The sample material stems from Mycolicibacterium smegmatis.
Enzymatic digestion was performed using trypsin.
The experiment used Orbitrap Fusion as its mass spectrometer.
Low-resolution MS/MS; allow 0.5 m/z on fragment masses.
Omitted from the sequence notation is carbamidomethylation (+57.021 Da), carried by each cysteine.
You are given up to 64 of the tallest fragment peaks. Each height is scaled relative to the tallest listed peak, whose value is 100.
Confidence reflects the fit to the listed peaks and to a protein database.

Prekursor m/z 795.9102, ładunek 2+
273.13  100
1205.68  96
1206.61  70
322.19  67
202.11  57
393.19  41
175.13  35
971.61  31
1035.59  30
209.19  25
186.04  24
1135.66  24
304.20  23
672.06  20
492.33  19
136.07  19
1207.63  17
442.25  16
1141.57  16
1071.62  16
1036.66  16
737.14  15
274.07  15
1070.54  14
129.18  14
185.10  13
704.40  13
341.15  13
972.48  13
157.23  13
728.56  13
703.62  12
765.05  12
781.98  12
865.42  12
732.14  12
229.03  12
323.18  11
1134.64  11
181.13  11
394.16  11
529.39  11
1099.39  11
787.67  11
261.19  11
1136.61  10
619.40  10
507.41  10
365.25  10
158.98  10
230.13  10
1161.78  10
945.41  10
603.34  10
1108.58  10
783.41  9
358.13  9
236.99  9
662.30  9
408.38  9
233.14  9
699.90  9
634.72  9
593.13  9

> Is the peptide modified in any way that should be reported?
Yes: oxidation on M8 and oxidation on M12.

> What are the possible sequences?
ALHAVGLM[Oxidation]FEAM[Oxidation]IR
Probability: 99%

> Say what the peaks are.
| m/z | ion |
|---|---|
| 175.13 | y1 +R |
| 1099.39 | y9 |
| 185.10 | b2 +AL |
| 322.19 | b3 +H |
| 393.19 | b4 +A |
| 492.33 | b5 +V |
| 662.30 | b7 +GL |
| 304.20 | b3-H2O |
| 157.23 | a2 |
| 365.25 | a4 |
| 394.16 | b4 iso1 |

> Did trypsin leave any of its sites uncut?
No, none.

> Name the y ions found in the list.
y1 and y9.